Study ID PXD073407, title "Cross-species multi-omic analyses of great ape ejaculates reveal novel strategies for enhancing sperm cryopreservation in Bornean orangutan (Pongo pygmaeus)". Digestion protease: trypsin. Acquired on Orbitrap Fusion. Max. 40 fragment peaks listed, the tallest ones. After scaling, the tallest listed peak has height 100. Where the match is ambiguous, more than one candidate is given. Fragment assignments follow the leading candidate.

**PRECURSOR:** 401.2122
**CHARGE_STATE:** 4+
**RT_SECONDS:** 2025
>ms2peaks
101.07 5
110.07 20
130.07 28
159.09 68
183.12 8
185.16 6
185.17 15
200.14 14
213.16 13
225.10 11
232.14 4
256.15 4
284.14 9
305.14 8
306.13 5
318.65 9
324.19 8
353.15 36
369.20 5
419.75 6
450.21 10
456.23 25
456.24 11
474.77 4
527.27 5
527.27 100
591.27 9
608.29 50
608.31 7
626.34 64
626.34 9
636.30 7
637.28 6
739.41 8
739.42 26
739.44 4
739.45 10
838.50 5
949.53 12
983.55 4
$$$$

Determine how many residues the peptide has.
14 residues long.

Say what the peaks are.
232.14 [y2] | 369.20 [y3] | 456.23 [y4] | 527.27 [y5] | 626.34 [y6] | 739.42 [y7] | 838.50 [y8] | 419.75 [y8++] | 225.10 [b2] | 353.15 [b3] | 450.21 [b4] | 636.30 [b5] | 318.65 [b5++] | 949.53 [y9-NH3] | 474.77 [y9-H2O++] | 608.31 [b11-H2O++] | 608.29 [a5] | 284.14 [int PW] | 101.07 [imm Q] | 110.07 [imm H] | 159.09 [imm W]

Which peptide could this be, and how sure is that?
HSQPWQVLVASHGR (99%)

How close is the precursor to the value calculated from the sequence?
Expected m/z 401.2128; deviation -1.6 ppm.